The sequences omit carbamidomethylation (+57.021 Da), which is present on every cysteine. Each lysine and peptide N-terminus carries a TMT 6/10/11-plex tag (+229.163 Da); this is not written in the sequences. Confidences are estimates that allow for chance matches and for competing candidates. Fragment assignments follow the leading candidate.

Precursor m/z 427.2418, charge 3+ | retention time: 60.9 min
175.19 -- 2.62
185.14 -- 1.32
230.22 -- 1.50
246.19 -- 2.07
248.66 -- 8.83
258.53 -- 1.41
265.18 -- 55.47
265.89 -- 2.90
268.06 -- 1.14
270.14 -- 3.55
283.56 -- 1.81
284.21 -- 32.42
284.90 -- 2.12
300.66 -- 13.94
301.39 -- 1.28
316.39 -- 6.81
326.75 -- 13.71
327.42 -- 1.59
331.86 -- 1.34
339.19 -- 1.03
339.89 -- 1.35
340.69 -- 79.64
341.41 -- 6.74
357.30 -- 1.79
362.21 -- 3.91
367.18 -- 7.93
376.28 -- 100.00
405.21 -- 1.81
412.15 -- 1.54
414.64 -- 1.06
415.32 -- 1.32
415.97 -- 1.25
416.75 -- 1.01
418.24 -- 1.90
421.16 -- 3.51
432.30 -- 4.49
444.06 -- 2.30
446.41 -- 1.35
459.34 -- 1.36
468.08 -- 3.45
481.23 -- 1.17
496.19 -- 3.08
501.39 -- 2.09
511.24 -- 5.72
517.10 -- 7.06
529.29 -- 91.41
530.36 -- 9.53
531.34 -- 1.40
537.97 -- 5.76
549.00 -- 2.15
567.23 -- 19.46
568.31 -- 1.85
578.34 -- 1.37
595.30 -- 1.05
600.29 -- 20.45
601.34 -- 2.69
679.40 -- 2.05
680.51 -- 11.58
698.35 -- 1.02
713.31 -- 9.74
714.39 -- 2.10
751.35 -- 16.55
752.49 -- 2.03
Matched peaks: 175.19 (y(1)), 246.19 (y(2)), 248.66 (b(2)++), 265.18 (y(4)++), 284.21 (b(3)++), 300.66 (y(5)++), 340.69 (b(4)++), 367.18 (b(1)), 376.28 (b(5)++), 432.30 (y(3)), 496.19 (b(2)), 529.29 (y(4)), 530.36 (y(4) isotope), 567.23 (b(3)), 568.31 (b(3) isotope), 600.29 (y(5)), 601.34 (y(5) isotope), 680.51 (b(4)), 713.31 (y(6)), 714.39 (y(6) isotope), 751.35 (b(5)), 752.49 (b(5) isotope)
Proposed peptides:
1. HEALAPWAR	very high
Formula: C56[13C]4H91N16[15N]O14; Calculated monoisotopic mass: 1278.7036 Da; Mass error: -0.0 ppm; Explained intensity: 82%; Bonds covered: 8 of 8; Protein: Oligoendopeptidase F (PAPYR_8097, A0ABQ8UG04); Residues: 128-136; Organism: Paratrimastix pyriformis; Order not shown by the fragments: none

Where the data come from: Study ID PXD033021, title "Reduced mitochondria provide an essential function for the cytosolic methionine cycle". Sample origin: Paratrimastix pyriformis. Proteins were proteolysed with trypsin. The measurements used Orbitrap Fusion as the mass spectrometer and CID for fragmentation. Fragment m/z values are accurate only to about 0.5.